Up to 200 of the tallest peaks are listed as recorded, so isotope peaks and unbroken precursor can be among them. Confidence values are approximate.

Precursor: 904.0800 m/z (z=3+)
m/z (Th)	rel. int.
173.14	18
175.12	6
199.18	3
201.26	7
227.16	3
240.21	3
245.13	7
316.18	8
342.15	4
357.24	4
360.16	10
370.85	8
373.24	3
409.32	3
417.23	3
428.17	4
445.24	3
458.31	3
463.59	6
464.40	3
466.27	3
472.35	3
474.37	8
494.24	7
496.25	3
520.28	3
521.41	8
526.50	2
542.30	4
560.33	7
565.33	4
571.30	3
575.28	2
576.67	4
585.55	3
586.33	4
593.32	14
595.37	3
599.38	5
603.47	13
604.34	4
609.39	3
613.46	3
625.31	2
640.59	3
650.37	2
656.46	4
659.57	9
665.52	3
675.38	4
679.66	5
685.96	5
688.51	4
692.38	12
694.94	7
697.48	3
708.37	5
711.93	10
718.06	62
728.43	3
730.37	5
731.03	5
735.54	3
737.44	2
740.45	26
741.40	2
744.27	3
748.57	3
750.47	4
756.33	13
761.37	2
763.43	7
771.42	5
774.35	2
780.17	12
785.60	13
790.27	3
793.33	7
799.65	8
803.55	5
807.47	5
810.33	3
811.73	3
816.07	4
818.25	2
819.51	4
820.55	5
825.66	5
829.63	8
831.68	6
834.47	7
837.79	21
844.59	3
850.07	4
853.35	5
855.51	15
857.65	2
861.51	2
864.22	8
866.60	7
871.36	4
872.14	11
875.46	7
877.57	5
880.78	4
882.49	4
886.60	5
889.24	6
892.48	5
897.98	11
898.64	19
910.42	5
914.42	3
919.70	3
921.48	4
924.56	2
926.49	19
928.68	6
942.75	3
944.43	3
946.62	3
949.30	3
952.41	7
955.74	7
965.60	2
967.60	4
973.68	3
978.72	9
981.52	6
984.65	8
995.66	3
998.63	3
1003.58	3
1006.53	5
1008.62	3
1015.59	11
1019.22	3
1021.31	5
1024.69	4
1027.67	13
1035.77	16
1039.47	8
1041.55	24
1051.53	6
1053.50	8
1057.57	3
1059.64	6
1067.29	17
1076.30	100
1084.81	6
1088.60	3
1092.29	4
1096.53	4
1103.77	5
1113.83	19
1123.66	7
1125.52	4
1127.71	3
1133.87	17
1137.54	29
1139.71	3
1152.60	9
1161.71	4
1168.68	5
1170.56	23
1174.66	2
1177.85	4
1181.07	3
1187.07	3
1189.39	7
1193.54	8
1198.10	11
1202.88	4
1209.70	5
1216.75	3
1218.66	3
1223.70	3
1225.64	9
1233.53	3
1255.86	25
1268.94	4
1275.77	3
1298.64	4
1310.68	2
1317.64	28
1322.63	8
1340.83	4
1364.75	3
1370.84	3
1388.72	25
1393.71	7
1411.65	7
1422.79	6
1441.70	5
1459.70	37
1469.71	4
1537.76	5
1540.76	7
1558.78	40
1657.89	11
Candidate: SLDEDPSGDHVVAAFEDADHETVVR - 0.99
Formula: C114H172N32O45
Bonds covered: 20 of 24
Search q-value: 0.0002
Precursor neutral mass: 2709.218 Da
Residues whose order the peaks leave open: S1-L2, G8-D9, T22-V24
Peak annotations: 1076.30: y20^2; 718.06: y20^3; 1558.78: y14; 1459.70: y13; 1317.64: y11; 740.45: y6; 1255.86: y23^2; 1388.72: y12; 1041.55: y9; 1170.56: y10; 837.79: y23^3; 926.49: y8; 173.14: a2; 1133.87: y21^2; 1067.29: y20-H2O^2; 855.51: y7; 603.47: y5; 1027.67: y19^2; 756.33: y21^3; 780.17: y14^2 or b22^3; 1198.10: y22^2; 1657.89: y15; 897.98: y16^2; 1152.60: b11 or y10-H2O; 659.57: y11^2; 829.63: y15^2; 1053.50: b10; 474.37: y4; 316.18: b3; 521.41: y9^2; 1322.63: b13; 1393.71: b14; 560.33: b5; 1540.76: b15; 175.12: y1; 604.34: y5 13C; 445.24: b4; 744.27: b7; 741.40: y6 13C

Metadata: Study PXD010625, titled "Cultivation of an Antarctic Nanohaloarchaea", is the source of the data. Conditions of this sample: run type: fraction series; organism: Candidatus Nanohaloarchaeum antarcticus with Halorubrum lacusprofundi (enrichment co-culture); material: cells (whole cell protein extract); extract: SDS-PAGE gel slice, in-gel trypsin digest; fraction: gel slice below 52 kDa. Digestion enzyme: trypsin. MS instrument: Orbitrap Fusion Lumos. Low-resolution MS/MS; allow 0.5 m/z on fragment masses.